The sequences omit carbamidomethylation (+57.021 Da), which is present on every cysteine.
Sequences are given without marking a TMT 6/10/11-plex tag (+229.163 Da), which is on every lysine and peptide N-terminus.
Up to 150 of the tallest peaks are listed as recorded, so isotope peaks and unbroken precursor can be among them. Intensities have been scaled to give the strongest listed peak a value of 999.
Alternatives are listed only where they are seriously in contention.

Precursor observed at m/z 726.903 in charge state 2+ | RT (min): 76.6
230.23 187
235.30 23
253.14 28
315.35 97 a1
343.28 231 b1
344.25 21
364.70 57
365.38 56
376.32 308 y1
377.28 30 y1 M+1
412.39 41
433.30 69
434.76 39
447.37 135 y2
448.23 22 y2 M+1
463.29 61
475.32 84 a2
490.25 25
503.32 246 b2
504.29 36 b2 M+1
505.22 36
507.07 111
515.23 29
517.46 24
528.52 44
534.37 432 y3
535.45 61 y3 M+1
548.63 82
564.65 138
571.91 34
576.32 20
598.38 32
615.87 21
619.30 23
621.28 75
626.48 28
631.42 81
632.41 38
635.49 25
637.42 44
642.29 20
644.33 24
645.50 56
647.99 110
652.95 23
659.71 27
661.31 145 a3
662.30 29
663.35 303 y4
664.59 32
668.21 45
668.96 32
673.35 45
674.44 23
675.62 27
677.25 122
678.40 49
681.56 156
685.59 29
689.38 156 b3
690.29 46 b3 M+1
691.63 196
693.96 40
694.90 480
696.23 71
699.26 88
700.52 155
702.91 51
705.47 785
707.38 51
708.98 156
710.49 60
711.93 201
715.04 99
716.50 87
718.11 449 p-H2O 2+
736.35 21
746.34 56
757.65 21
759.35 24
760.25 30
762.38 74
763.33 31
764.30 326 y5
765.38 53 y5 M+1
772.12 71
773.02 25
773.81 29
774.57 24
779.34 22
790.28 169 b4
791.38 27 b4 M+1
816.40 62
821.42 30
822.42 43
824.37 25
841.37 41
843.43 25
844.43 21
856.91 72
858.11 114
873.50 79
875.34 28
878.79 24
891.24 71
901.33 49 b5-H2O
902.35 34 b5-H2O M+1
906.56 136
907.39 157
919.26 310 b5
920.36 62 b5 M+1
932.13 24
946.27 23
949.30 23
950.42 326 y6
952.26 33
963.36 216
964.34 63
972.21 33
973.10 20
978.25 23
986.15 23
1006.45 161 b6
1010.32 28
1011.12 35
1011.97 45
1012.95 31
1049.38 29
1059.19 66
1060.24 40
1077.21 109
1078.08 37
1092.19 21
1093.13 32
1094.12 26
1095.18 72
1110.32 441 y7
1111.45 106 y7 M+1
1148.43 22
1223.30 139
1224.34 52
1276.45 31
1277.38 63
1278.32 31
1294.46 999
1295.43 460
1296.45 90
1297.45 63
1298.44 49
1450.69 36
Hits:
1. LCWTESAK (0.99)
Modified residues: only the fixed ones
Cleavages seen: 7 of 7
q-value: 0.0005
Measured neutral mass: 1451.791 Da

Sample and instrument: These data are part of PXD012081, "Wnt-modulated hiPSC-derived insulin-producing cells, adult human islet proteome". The sample was sourced from Homo sapiens. Conditions of this sample: run type: fraction series; material: hiPSC-derived pancreatic endocrine cells and adult pancreatic islets (mixed in TMT pool); extract: basic pH reversed-phase peptide fraction. Protein digestion was performed with trypsin. Instrument: Orbitrap Fusion; fragmentation: CID. Fragment masses are of low resolution, good to about 0.5 m/z.